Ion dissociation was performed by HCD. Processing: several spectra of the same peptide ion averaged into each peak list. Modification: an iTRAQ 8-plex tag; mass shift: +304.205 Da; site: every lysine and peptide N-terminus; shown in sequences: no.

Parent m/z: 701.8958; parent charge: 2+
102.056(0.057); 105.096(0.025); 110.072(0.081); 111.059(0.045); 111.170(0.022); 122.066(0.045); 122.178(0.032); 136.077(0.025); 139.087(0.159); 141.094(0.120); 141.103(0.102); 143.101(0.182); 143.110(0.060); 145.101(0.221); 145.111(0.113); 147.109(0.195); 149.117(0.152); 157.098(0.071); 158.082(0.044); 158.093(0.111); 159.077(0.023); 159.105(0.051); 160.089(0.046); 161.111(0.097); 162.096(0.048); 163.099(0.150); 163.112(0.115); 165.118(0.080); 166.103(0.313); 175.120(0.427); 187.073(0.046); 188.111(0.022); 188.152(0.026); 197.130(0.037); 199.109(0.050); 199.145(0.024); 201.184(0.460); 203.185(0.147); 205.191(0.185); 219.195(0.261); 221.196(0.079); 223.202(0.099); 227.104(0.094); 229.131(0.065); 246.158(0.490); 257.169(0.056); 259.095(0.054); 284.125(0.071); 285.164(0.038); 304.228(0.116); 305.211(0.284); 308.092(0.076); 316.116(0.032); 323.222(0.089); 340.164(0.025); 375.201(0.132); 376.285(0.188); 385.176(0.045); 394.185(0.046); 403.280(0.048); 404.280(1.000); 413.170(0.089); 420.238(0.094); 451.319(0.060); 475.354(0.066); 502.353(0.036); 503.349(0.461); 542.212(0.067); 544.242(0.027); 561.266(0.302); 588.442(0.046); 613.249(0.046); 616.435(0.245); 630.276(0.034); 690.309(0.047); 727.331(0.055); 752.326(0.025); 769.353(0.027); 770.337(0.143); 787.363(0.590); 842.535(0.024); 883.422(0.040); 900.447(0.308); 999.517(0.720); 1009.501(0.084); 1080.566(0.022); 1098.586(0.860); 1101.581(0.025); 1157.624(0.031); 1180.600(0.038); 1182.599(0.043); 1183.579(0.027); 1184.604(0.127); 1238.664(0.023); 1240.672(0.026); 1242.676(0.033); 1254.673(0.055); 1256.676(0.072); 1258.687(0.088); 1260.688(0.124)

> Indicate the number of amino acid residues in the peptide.
Peptide length = 10 residues.

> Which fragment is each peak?
102.06 (immonium E); 158.09 (y1-17); 159.08 (internal-EG-28); 175.12 (y1); 187.07 (internal-EG); 199.11 (internal-PE-28); 227.10 (internal-PE); 229.13 (y2-17); 246.16 (y2); 259.10 (internal-EE); 284.13 (internal-PEG); 305.21 (cleaved tag); 316.12 (internal-EGE); 375.20 (y3); 376.29 (a1); 385.18 (y7-18(2+)); 394.19 (y7(2+)); 404.28 (b1); 413.17 (internal-PEGE); 475.35 (a2); 503.35 (b2); 542.21 (internal-PEGEE); 544.24 (y5-17); 561.27 (y5); 588.44 (a3); 613.25 (internal-PEGEEA); 616.44 (b3); 690.31 (y6); 769.35 (y7-18); 770.34 (y7-17); 787.36 (y7); 842.54 (b5); 883.42 (y8-17); 900.45 (y8); 999.52 (y9)

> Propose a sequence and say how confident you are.
VVLPEGEEAR (confidence 0.99)

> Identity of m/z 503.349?
mz=503.349; ion=b2; description=the first 2 residues (VV), charge 1+